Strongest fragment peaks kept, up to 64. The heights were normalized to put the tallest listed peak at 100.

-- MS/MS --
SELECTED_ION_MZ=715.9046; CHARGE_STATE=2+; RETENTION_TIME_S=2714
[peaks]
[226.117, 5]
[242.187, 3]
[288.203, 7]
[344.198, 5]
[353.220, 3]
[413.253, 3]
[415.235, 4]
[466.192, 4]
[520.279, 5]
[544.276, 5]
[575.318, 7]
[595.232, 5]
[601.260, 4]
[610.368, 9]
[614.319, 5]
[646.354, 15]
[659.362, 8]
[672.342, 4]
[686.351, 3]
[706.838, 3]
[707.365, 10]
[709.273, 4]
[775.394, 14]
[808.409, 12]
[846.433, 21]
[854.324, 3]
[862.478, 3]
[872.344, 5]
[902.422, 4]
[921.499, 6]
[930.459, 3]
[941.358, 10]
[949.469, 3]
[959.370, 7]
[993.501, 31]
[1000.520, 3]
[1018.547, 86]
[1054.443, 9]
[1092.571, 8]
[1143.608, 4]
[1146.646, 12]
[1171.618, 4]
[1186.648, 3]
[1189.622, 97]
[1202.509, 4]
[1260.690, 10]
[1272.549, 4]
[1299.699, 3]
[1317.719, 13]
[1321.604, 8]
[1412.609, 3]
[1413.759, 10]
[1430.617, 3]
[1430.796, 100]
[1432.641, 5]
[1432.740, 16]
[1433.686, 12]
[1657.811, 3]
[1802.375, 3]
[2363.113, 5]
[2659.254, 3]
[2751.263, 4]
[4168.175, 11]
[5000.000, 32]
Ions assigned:
288.203 y2
575.318 y5
646.354 y6
775.394 y7
846.433 y8
993.501 y9
1092.571 y10
1189.622 y11
1317.719 y12
659.362 y12^2
242.187 b2
1143.608 b11
1171.618 y11-H2O
1299.699 y12-H2O
1430.796 precursor
344.198 internal-PVF
415.235 internal-PVFA
544.276 internal-PVFAE
Candidate: LKPVFAEAATDLR
Match confidence: firm
Mods: none | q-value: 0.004 | Neutral mass: 1429.795 Da | Residues whose order the peaks leave open: A9-D11, L12-R13

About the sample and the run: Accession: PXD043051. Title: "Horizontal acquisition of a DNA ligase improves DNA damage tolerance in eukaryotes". The sample was taken from Adineta vaga. Sample details: material: whole animal soluble protein extract. The digesting enzyme was trypsin. The mass spectrometer used for acquisition was timsTOF Pro.